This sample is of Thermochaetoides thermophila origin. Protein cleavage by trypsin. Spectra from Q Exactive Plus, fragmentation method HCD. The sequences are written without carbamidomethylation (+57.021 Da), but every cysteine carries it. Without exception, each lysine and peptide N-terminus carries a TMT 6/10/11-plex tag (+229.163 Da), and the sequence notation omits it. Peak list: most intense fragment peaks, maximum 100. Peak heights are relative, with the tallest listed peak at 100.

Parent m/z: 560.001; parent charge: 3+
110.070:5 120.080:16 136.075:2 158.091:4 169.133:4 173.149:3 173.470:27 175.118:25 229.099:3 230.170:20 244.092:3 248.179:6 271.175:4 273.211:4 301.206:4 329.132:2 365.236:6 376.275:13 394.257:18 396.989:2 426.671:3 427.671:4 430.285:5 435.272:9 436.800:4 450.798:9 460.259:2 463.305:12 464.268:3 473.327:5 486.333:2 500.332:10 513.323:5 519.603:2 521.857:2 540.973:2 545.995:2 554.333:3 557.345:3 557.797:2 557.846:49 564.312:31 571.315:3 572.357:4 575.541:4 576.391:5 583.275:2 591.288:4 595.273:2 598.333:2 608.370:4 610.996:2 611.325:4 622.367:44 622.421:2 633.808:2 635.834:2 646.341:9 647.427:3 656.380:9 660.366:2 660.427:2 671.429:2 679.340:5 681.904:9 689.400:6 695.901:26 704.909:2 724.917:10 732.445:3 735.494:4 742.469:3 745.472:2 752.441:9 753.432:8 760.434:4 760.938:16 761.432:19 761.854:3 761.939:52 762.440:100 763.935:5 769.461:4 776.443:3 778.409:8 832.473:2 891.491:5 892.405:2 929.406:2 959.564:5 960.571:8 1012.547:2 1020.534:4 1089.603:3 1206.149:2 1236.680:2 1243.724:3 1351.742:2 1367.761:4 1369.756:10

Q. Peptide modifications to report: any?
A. None.

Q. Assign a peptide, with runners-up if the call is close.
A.
* AKEIVDEFIR, 99%

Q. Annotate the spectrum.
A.
mz,ion
120.080,imm F
158.091,y1-NH3
175.118,y1
230.170,whole tag
271.175,y2-NH3
273.211,a1
301.206,b1
394.257,b3 2+
435.272,y3
450.798,b4 2+
500.332,b5 2+
557.846,b6 2+
564.312,y4
622.367,b7 2+
679.340,y5
689.400,y9 2+
695.901,b8 2+
752.441,b9 2+
778.409,y6
891.491,y7
1020.534,y8
1243.724,b7

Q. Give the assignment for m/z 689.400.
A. You are looking at y9 2+ at m/z 689.400, which corresponds to the last 9 residues (KEIVDEFIR), charge 2+.

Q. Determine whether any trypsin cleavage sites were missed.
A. 1 altogether: after K2.

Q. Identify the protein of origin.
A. 2-nitropropane dioxygenase-like protein (CTHT_0038630, G0S8M6, Chaetomium thermophilum), residues 352 to 361.

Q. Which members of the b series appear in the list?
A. b1, b3, b4, b5, b6, b7, b8 and b9.